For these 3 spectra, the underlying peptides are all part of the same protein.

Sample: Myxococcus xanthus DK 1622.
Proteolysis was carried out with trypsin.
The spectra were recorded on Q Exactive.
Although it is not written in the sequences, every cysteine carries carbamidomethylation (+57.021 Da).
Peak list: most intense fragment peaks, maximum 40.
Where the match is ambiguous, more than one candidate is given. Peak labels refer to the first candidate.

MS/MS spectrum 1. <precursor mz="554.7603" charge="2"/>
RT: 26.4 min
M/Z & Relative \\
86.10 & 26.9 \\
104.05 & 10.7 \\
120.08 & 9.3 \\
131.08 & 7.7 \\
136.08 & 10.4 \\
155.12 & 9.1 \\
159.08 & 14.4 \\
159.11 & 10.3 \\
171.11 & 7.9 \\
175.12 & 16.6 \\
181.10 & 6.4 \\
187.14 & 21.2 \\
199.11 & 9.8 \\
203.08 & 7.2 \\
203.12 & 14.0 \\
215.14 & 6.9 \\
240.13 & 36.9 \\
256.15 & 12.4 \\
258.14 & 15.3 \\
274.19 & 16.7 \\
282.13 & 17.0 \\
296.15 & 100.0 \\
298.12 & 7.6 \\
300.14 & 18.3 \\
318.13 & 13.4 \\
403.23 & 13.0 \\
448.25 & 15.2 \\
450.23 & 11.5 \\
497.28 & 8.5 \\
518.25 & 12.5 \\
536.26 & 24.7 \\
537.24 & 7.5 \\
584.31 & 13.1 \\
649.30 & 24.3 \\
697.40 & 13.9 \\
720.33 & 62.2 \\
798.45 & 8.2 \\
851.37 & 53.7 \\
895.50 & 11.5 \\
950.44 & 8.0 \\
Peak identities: 104.05 imm. M | 131.08 a2 | 159.08 b2 | 175.12 y1 | 203.08 int(MA) | 240.13 b3-H2O | 258.14 b3 | 274.19 y2 | 403.23 y3 | 518.25 y4 | 649.30 y5 | 720.33 y6 | 851.37 y7 | 950.44 y8
Top hit: ASVMAMDEVR
Probability correct: 99%

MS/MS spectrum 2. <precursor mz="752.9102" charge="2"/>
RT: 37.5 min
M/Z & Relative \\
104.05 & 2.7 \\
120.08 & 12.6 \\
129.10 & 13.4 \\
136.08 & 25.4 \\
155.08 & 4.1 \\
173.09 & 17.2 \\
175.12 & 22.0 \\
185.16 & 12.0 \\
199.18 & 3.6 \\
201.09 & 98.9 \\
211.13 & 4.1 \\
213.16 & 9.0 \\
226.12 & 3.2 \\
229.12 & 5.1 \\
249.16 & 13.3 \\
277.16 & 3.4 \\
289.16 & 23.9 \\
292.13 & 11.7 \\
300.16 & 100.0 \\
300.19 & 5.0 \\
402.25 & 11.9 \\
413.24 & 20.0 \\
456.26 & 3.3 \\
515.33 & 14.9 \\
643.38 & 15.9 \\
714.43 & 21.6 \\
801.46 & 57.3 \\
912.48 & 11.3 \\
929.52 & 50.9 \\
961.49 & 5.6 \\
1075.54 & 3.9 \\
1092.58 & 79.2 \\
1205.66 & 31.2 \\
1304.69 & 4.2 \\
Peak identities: 136.08 imm. Y | 173.09 a2 | 175.12 y1 | 185.16 int(VL-CO) | 201.09 b2 | 213.16 int(VL) | 229.12 int(EV) | 249.16 int(LY-CO) | 277.16 int(LY) | 289.16 y2 | 292.13 int(YQ) | 300.16 b3 | 402.25 y3 | 413.24 b4 | 456.26 y8-H2O²⁺ | 515.33 y4 | 643.38 y5 | 714.43 y6 | 801.46 y7 | 912.48 y8-NH3 | 929.52 y8 | 1075.54 y9-NH3 | 1092.58 y9 | 1205.66 y10
Top hit: AEVLYQSAQLINR
Probability correct: 99%

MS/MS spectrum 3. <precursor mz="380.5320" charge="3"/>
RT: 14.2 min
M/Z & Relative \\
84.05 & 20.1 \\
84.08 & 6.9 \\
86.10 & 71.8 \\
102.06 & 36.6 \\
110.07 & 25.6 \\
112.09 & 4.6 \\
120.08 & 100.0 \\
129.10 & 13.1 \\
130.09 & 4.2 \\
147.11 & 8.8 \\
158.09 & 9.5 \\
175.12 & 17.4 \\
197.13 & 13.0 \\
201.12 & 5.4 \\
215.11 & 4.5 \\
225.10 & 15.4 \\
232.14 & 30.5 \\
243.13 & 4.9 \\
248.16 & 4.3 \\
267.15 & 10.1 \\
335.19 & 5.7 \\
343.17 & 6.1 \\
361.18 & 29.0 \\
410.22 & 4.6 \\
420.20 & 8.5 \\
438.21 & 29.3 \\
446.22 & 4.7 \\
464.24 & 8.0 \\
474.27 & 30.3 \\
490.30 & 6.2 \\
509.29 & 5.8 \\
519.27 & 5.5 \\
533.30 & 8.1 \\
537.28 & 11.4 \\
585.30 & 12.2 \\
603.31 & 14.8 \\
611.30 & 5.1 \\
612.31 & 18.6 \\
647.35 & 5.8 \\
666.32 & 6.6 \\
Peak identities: 84.05 imm. E-H2O | 86.10 imm. L/I | 102.06 imm. E | 110.07 imm. H | 112.09 imm. R-NH3 | 158.09 y1-NH3 | 175.12 y1 | 215.11 y2-NH3 | 225.10 b2 | 232.14 y2 | 243.13 int(EL) | 343.17 y3-H2O | 361.18 y3 | 410.22 a5 | 420.20 b5-H2O | 438.21 b5 | 474.27 y4 | 509.29 a6 | 519.27 b6-H2O | 537.28 b6 | 585.30 y5-H2O | 603.31 y5 | 666.32 b7
Top hit: HSVGGVELEGR
Probability correct: 99%

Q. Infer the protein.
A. TonB-dependent receptor (MXAN_6579, Q1CY23).

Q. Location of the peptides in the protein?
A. HSVGGVELEGR (326-336), ASVMAMDEVR (370-379), AEVLYQSAQLINR (573-585).

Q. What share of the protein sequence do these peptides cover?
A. Sequence coverage is 5% (34 of 669 residues).